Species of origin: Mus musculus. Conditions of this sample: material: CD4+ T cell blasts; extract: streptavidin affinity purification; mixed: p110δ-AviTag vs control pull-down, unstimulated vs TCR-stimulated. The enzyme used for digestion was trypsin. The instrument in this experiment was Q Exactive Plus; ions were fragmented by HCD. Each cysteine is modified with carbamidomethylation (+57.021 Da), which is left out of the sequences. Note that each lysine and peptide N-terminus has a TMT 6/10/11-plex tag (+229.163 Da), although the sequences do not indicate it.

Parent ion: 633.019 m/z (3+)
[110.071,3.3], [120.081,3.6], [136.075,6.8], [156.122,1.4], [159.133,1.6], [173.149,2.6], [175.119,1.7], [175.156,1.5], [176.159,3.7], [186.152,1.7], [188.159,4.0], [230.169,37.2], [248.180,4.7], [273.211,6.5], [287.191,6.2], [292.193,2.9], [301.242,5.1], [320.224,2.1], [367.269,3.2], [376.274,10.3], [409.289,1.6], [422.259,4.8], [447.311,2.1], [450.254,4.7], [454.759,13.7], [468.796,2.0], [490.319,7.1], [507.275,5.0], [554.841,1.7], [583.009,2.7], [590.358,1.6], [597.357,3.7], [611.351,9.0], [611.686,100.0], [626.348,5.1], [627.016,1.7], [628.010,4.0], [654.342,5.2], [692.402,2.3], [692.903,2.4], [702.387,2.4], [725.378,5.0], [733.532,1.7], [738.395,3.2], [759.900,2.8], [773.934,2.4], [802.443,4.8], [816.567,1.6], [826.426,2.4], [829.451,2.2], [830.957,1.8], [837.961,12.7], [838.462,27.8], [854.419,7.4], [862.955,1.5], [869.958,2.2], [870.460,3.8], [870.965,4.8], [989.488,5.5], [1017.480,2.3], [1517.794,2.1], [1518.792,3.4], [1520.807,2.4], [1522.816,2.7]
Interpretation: GYGFAEYM(ox)KK
Assignment confidence: 99%
Other contenders: none found
Modified residues: oxidation on M8 | Formula: C80[13C]12H140N15[15N]3O22S | Monoisotopic mass: 1896.0424 Da | Share of listed intensity explained: 55% | Bonds covered: 9 of 9 | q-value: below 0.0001 | Protein: Ribonucleoprotein PTB-binding 1 (Raver1, Q9CW46) | Neutral mass: 1896.035 Da
Annotation: 611.69 = prec-CH4SO+++, 230.17 = whole tag, 376.27 = y1, 854.42 = b6, 136.08 = imm(Y), 287.19 = b1, 989.49 = a7, 654.34 = b4, 626.35 = a4, 725.38 = b5, 507.28 = b3, 422.26 = a2, 450.25 = b2, 120.08 = imm(F), 367.27 = y2++, 826.43 = a6, 1017.48 = b7, 627.02 = prec-H2O+++, 733.53 = y2, 816.57 = y3-CH4SO